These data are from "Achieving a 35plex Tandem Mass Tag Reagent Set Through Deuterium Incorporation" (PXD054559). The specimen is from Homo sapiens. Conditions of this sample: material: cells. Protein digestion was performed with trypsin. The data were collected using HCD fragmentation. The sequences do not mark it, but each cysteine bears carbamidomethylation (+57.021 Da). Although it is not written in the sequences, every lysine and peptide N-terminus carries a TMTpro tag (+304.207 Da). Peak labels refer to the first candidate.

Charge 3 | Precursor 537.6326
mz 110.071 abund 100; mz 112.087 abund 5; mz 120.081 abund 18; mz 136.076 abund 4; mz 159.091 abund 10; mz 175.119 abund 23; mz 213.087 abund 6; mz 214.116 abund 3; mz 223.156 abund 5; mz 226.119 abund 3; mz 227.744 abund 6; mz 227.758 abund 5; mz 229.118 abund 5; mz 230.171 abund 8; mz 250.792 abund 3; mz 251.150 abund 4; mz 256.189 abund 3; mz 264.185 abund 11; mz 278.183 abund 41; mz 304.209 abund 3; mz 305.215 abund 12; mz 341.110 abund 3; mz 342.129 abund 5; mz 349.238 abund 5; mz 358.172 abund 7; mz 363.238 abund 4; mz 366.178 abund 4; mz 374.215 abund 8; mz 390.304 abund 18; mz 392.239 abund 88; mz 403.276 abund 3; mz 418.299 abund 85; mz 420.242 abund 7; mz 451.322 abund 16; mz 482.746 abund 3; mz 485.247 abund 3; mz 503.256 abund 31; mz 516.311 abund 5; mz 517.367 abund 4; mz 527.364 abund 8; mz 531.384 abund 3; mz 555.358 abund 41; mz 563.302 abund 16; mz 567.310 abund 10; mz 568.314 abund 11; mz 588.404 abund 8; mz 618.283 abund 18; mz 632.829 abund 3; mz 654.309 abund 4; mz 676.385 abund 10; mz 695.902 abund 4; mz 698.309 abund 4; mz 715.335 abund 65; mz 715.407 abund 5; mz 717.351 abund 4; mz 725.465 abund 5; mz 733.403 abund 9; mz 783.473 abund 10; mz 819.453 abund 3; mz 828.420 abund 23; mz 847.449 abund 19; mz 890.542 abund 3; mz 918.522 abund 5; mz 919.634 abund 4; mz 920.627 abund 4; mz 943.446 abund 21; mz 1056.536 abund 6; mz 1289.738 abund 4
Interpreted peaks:
y1 +R: 175.119
y3 +QA: 374.215
y4 +E: 503.256
y5 +N[Deamidated]: 618.283
y6 +P: 715.335
y6^2+: 358.172
y7 +L: 828.420
y8 +D: 943.446
y9 +I: 1056.536
b1 +I: 418.299
b2 +H: 555.358
b2^2+: 278.183
b4 +ID: 783.473
b4^2+: 392.239
y4-H2O: 485.247
y6-NH3: 698.309
a1: 390.304
a2: 527.364
internal-PN[Deamidated]: 213.087
internal-HI-CO: 223.156
internal-ID: 229.118
internal-HI: 251.150
internal-PN[Deamidated]E: 342.129
internal-HID: 366.178
imm H: 110.071
imm R-NH3: 112.087
intact tag: 305.215
Best candidate: IHIDLPN[Deamidated]EQAR (confidence 0.99)
Modifications: deamidation on N7 | Chemical formula: C64[13C]7H116N18[15N]2O22 | Calculated mass: 1609.8749 Da | Observed mass: 1609.876 Da | Order taken from the database: Q9-A10